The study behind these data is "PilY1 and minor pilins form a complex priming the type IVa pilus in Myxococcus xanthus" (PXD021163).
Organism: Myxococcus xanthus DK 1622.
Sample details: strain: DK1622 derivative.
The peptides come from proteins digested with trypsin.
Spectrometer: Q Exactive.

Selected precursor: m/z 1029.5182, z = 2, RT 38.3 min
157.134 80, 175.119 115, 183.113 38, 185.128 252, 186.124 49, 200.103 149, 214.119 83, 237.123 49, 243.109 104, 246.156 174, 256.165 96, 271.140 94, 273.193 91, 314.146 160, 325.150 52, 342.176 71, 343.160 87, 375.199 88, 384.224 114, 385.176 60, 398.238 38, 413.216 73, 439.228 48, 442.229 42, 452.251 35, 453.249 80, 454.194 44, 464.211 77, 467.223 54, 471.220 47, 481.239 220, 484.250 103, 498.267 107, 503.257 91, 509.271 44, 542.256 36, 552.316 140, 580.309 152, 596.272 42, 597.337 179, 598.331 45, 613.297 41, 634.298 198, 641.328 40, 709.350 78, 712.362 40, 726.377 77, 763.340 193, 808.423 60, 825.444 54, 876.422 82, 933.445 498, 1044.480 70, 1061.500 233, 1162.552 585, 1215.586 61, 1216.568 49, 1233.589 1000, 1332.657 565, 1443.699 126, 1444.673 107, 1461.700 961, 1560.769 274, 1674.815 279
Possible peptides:
* LAAQNVEVATQGLEMQEAR [near certain]
PTMs: none
Calculated monoisotopic mass: 2057.0212 Da
Precursor mass error: +0.3 ppm
Backbone bonds with an ion: 17 of 18
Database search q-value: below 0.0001
Organism: Myxococcus xanthus
Stretches of unproven order: L1-A2
Peak assignments:
  157.134 a2
  175.119 y1
  185.128 b2
  186.124 internal NV-CO
  200.103 internal AQ
  214.119 internal NV
  243.109 internal QN
  246.156 y2
  256.165 b3
  271.140 internal AAQ
  314.146 internal AQN
  325.150 internal NVE-H2O
  342.176 internal QNV
  343.160 internal NVE
  375.199 y3
  384.224 b4
  413.216 internal AQNV
  442.229 internal NVEV
  471.220 internal QNVE
  481.239 b5-NH3
  498.267 b5
  503.257 y4
  580.309 b6-NH3
  597.337 b6
  634.298 y5
  709.350 b7-NH3
  726.377 b7
  763.340 y6
  808.423 b8-NH3
  825.444 b8
  876.422 y7
  933.445 y8
  1044.480 y9-NH3
  1061.500 y9
  1162.552 y10
  1215.586 y11-H2O
  1216.568 y11-NH3
  1233.589 y11
  1332.657 y12
  1443.699 y13-H2O
  1444.673 y13-NH3
  1461.700 y13
  1560.769 y14
  1674.815 y15